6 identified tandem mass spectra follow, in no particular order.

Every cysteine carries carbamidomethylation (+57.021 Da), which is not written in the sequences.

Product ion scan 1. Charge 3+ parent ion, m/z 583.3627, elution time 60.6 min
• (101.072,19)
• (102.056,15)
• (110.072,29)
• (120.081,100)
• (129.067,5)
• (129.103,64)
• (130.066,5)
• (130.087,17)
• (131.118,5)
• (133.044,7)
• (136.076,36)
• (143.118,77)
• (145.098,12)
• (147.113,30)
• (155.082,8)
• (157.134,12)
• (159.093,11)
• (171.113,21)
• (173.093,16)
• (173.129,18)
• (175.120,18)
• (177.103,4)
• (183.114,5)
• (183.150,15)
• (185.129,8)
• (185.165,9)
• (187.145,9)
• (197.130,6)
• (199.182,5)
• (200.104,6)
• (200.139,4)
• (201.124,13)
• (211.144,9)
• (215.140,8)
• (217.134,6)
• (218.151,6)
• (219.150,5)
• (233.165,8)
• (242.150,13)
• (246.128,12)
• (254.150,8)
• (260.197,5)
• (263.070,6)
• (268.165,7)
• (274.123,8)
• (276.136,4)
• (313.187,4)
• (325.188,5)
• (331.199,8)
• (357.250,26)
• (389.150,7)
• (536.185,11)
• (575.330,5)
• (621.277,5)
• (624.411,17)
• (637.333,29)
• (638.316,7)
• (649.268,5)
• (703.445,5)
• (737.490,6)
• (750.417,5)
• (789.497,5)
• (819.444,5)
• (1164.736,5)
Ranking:
* GITALQADIKLPGIPIK (confidence 99%)
Modified residues: none
Precursor error: +3.2 ppm
Fragment annotation:
• (101.072,19) (imm(Q))
• (102.056,15) (none)
• (110.072,29) (none)
• (120.081,100) (none)
• (129.067,5) (none)
• (129.103,64) (y1-H2O)
• (130.066,5) (none)
• (130.087,17) (y1-NH3)
• (131.118,5) (none)
• (133.044,7) (none)
• (136.076,36) (none)
• (143.118,77) (a2)
• (145.098,12) (none)
• (147.113,30) (y1)
• (155.082,8) (none)
• (157.134,12) (none)
• (159.093,11) (none)
• (171.113,21) (b2)
• (173.093,16) (none)
• (173.129,18) (none)
• (175.120,18) (none)
• (177.103,4) (none)
• (183.114,5) (none)
• (183.150,15) (none)
• (185.129,8) (none)
• (185.165,9) (none)
• (187.145,9) (none)
• (197.130,6) (none)
• (199.182,5) (none)
• (200.104,6) (none)
• (200.139,4) (none)
• (201.124,13) (none)
• (211.144,9) (none)
• (215.140,8) (none)
• (217.134,6) (none)
• (218.151,6) (none)
• (219.150,5) (none)
• (233.165,8) (none)
• (242.150,13) (none)
• (246.128,12) (none)
• (254.150,8) (b3-H2O)
• (260.197,5) (y2)
• (263.070,6) (none)
• (268.165,7) (LPG internal)
• (274.123,8) (none)
• (276.136,4) (none)
• (313.187,4) (ALQ internal)
• (325.188,5) (b4-H2O)
• (331.199,8) (none)
• (357.250,26) (y3)
• (389.150,7) (none)
• (536.185,11) (none)
• (575.330,5) (none)
• (621.277,5) (none)
• (624.411,17) (y6)
• (637.333,29) (none)
• (638.316,7) (none)
• (649.268,5) (none)
• (703.445,5) (y13^2+)
• (737.490,6) (y7)
• (750.417,5) (none)
• (789.497,5) (none)
• (819.444,5) (none)
• (1164.736,5) (y11)

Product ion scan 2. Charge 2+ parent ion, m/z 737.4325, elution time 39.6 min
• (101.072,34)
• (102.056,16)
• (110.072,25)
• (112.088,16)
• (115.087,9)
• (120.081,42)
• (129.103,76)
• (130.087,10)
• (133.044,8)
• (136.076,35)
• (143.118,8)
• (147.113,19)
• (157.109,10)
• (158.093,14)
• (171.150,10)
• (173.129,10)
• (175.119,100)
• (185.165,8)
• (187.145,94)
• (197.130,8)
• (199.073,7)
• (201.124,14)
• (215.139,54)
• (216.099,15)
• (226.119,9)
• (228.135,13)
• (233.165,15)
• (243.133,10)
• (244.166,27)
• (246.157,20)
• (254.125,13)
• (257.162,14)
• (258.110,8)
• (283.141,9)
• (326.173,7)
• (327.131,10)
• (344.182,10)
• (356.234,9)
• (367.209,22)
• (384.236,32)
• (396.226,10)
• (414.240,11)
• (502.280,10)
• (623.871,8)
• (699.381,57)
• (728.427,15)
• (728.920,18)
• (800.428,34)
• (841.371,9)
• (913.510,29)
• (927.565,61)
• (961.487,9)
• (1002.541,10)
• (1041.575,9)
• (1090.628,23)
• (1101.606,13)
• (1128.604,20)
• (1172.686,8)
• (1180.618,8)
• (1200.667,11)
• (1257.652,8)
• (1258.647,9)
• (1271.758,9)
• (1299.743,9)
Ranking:
* LNRYPASSLVVVR (confidence 99%)
Modified residues: none
Precursor error: +2.8 ppm
Fragment annotation:
• (101.072,34) (none)
• (102.056,16) (none)
• (110.072,25) (none)
• (112.088,16) (imm(R-NH3))
• (115.087,9) (none)
• (120.081,42) (none)
• (129.103,76) (none)
• (130.087,10) (none)
• (133.044,8) (none)
• (136.076,35) (imm(Y))
• (143.118,8) (none)
• (147.113,19) (none)
• (157.109,10) (y1-H2O)
• (158.093,14) (y1-NH3)
• (171.150,10) (none)
• (173.129,10) (none)
• (175.119,100) (y1)
• (185.165,8) (none)
• (187.145,94) (none)
• (197.130,8) (none)
• (199.073,7) (none)
• (201.124,14) (none)
• (215.139,54) (none)
• (216.099,15) (none)
• (226.119,9) (none)
• (228.135,13) (b2)
• (233.165,15) (none)
• (243.133,10) (none)
• (244.166,27) (none)
• (246.157,20) (none)
• (254.125,13) (none)
• (257.162,14) (y2-NH3)
• (258.110,8) (none)
• (283.141,9) (none)
• (326.173,7) (none)
• (327.131,10) (none)
• (344.182,10) (none)
• (356.234,9) (none)
• (367.209,22) (b3-NH3)
• (384.236,32) (b3)
• (396.226,10) (none)
• (414.240,11) (none)
• (502.280,10) (none)
• (623.871,8) (y11^2+)
• (699.381,57) (none)
• (728.427,15) (prec-H2O^2+)
• (728.920,18) (prec-NH3^2+)
• (800.428,34) (none)
• (841.371,9) (none)
• (913.510,29) (none)
• (927.565,61) (y9)
• (961.487,9) (none)
• (1002.541,10) (b9)
• (1041.575,9) (none)
• (1090.628,23) (y10)
• (1101.606,13) (b10)
• (1128.604,20) (none)
• (1172.686,8) (a11)
• (1180.618,8) (none)
• (1200.667,11) (b11)
• (1257.652,8) (none)
• (1258.647,9) (none)
• (1271.758,9) (a12)
• (1299.743,9) (b12)

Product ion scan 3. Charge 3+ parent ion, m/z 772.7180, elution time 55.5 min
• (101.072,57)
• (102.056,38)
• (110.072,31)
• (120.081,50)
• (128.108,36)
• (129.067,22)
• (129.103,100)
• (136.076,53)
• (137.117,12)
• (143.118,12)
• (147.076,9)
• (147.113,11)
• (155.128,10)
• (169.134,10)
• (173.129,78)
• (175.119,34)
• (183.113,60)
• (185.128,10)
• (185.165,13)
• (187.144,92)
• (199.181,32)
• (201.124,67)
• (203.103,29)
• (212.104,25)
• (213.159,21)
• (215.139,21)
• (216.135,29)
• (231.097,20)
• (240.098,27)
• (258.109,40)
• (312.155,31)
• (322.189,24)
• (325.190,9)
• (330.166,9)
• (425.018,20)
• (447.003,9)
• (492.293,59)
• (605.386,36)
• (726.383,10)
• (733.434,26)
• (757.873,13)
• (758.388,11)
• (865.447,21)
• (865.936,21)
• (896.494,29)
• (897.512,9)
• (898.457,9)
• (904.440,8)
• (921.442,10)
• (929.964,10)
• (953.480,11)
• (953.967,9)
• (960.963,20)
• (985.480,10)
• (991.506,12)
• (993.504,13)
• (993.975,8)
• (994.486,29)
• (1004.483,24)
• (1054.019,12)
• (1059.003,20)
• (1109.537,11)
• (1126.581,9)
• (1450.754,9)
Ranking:
* VTEQESKPVQM[Oxidation]M[Oxidation]YQIGLFR (confidence 99%)
Modified residues: oxidation on M11 and oxidation on M12
Precursor error: +1.4 ppm
Fragment annotation:
• (101.072,57) (imm(Q))
• (102.056,38) (imm(E))
• (110.072,31) (none)
• (120.081,50) (imm(F))
• (128.108,36) (none)
• (129.067,22) (none)
• (129.103,100) (none)
• (136.076,53) (imm(Y))
• (137.117,12) (none)
• (143.118,12) (none)
• (147.076,9) (none)
• (147.113,11) (none)
• (155.128,10) (none)
• (169.134,10) (none)
• (173.129,78) (a2)
• (175.119,34) (y1)
• (183.113,60) (b2-H2O)
• (185.128,10) (none)
• (185.165,13) (none)
• (187.144,92) (none)
• (199.181,32) (none)
• (201.124,67) (b2)
• (203.103,29) (TE-CO internal)
• (212.104,25) (none)
• (213.159,21) (none)
• (215.139,21) (none)
• (216.135,29) (SK internal)
• (231.097,20) (TE internal)
• (240.098,27) (EQ-H2O internal)
• (258.109,40) (EQ internal)
• (312.155,31) (b3-H2O)
• (322.189,24) (y2)
• (325.190,9) (PVQ internal)
• (330.166,9) (b3)
• (425.018,20) (none)
• (447.003,9) (none)
• (492.293,59) (y4)
• (605.386,36) (y5)
• (726.383,10) (none)
• (733.434,26) (y6)
• (757.873,13) (y12^2+)
• (758.388,11) (none)
• (865.447,21) (y14^2+)
• (865.936,21) (none)
• (896.494,29) (y7)
• (897.512,9) (none)
• (898.457,9) (none)
• (904.440,8) (none)
• (921.442,10) (y15-NH3^2+)
• (929.964,10) (y15^2+)
• (953.480,11) (none)
• (953.967,9) (none)
• (960.963,20) (none)
• (985.480,10) (y16-NH3^2+)
• (991.506,12) (none)
• (993.504,13) (none)
• (993.975,8) (y16^2+)
• (994.486,29) (none)
• (1004.483,24) (none)
• (1054.019,12) (none)
• (1059.003,20) (none)
• (1109.537,11) (b10-NH3)
• (1126.581,9) (b10)
• (1450.754,9) (y12-CH4SO)

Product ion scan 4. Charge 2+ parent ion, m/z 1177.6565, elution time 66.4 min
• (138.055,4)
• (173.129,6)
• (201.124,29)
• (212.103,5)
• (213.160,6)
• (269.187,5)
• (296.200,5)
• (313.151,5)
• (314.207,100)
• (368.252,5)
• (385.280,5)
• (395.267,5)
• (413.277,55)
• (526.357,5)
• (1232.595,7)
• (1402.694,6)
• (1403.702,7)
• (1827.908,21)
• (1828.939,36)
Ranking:
* SLLVIPNTLAVNAAQDSTDLVAK with an M+1 precursor (confidence 90%)
Modified residues: none
Fragment annotation:
• (138.055,4) (none)
• (173.129,6) (a2)
• (201.124,29) (b2)
• (212.103,5) (PN internal)
• (213.160,6) (LV internal)
• (269.187,5) (none)
• (296.200,5) (b3-H2O)
• (313.151,5) (PNT internal)
• (314.207,100) (b3)
• (368.252,5) (none)
• (385.280,5) (a4)
• (395.267,5) (b4-H2O)
• (413.277,55) (b4)
• (526.357,5) (b5)
• (1232.595,7) (y12)
• (1402.694,6) (y14)
• (1403.702,7) (y14 isotope)
• (1827.908,21) (none)
• (1828.939,36) (none)

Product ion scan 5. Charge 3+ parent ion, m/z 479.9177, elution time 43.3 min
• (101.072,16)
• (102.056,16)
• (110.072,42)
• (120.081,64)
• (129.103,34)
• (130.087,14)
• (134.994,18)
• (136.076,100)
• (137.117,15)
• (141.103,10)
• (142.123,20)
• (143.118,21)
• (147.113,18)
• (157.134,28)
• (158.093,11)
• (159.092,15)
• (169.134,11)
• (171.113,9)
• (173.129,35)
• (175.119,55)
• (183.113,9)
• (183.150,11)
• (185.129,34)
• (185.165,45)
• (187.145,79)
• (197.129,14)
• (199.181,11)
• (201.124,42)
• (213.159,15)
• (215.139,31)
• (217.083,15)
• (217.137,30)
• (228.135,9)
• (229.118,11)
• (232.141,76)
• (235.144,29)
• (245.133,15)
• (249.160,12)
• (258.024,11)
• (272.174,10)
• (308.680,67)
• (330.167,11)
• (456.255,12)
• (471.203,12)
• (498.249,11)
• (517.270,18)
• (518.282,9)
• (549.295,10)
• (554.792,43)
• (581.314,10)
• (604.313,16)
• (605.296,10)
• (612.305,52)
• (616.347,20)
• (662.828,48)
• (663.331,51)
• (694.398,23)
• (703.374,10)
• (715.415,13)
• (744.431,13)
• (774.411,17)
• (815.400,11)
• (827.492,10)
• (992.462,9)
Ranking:
* ITDLYTDLRDGR (confidence 99%)
Modified residues: none
Precursor error: +3.7 ppm
Fragment annotation:
• (101.072,16) (none)
• (102.056,16) (none)
• (110.072,42) (none)
• (120.081,64) (none)
• (129.103,34) (none)
• (130.087,14) (none)
• (134.994,18) (none)
• (136.076,100) (imm(Y))
• (137.117,15) (none)
• (141.103,10) (none)
• (142.123,20) (none)
• (143.118,21) (none)
• (147.113,18) (none)
• (157.134,28) (none)
• (158.093,11) (y1-NH3)
• (159.092,15) (none)
• (169.134,11) (none)
• (171.113,9) (none)
• (173.129,35) (none)
• (175.119,55) (y1)
• (183.113,9) (none)
• (183.150,11) (none)
• (185.129,34) (none)
• (185.165,45) (none)
• (187.145,79) (a2)
• (197.129,14) (b2-H2O)
• (199.181,11) (none)
• (201.124,42) (DL-CO internal)
• (213.159,15) (none)
• (215.139,31) (b2)
• (217.083,15) (TD internal)
• (217.137,30) (none)
• (228.135,9) (none)
• (229.118,11) (DL internal)
• (232.141,76) (y2)
• (235.144,29) (none)
• (245.133,15) (none)
• (249.160,12) (none)
• (258.024,11) (none)
• (272.174,10) (none)
• (308.680,67) (y5^2+)
• (330.167,11) (b3)
• (456.255,12) (none)
• (471.203,12) (none)
• (498.249,11) (y8^2+)
• (517.270,18) (none)
• (518.282,9) (none)
• (549.295,10) (none)
• (554.792,43) (y9^2+)
• (581.314,10) (none)
• (604.313,16) (none)
• (605.296,10) (none)
• (612.305,52) (y10^2+)
• (616.347,20) (y5)
• (662.828,48) (y11^2+)
• (663.331,51) (y11^2+ isotope)
• (694.398,23) (none)
• (703.374,10) (none)
• (715.415,13) (none)
• (744.431,13) (none)
• (774.411,17) (none)
• (815.400,11) (y7-NH3)
• (827.492,10) (none)
• (992.462,9) (none)

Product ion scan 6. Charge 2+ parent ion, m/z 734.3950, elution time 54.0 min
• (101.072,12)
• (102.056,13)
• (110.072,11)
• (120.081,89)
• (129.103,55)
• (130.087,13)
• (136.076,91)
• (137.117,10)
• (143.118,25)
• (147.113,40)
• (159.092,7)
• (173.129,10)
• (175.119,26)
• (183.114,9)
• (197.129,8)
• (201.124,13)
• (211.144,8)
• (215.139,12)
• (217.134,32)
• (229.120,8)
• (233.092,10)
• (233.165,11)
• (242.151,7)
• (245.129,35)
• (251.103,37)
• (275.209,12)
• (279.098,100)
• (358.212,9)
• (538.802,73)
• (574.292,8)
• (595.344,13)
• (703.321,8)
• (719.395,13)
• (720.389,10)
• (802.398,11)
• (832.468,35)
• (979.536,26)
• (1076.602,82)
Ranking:
* YDLPFITDEVKK (confidence 99%)
Modified residues: none
Precursor error: +6.6 ppm
Fragment annotation:
• (101.072,12) (none)
• (102.056,13) (imm(E))
• (110.072,11) (none)
• (120.081,89) (imm(F))
• (129.103,55) (y1-H2O)
• (130.087,13) (y1-NH3)
• (136.076,91) (imm(Y))
• (137.117,10) (none)
• (143.118,25) (none)
• (147.113,40) (y1)
• (159.092,7) (none)
• (173.129,10) (none)
• (175.119,26) (none)
• (183.114,9) (none)
• (197.129,8) (IT-H2O internal)
• (201.124,13) (DL-CO internal)
• (211.144,8) (LP internal)
• (215.139,12) (IT internal)
• (217.134,32) (PF-CO internal)
• (229.120,8) (DL internal)
• (233.092,10) (none)
• (233.165,11) (none)
• (242.151,7) (none)
• (245.129,35) (PF internal)
• (251.103,37) (a2)
• (275.209,12) (y2)
• (279.098,100) (b2)
• (358.212,9) (LPF internal)
• (538.802,73) (y9^2+)
• (574.292,8) (PFITD internal)
• (595.344,13) (y10^2+)
• (703.321,8) (none)
• (719.395,13) (y6)
• (720.389,10) (none)
• (802.398,11) (none)
• (832.468,35) (y7)
• (979.536,26) (y8)
• (1076.602,82) (y9)

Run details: Digestion of the proteins employed trypsin. Which instrument and fragmentation? Q Exactive and HCD.